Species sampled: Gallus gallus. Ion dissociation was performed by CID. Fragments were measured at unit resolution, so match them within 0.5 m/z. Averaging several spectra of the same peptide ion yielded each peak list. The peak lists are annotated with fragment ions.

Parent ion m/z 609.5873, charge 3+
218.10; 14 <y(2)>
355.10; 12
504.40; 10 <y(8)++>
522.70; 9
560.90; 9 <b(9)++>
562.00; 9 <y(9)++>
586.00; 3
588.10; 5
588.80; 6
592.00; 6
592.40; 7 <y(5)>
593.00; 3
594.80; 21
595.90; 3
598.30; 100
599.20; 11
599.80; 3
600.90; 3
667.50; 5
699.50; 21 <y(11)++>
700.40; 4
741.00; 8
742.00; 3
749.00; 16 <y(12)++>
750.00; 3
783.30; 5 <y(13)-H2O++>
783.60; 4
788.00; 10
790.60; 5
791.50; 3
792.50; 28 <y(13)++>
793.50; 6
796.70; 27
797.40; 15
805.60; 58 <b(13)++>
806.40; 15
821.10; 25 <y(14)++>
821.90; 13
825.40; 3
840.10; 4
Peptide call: WGSVC[+57.0215]DDNWDMKDAK
Confidence: 0.99
Could also be: -
Elemental formula: C77H111N21O27S2
Calculated monoisotopic mass: 1825.7400 Da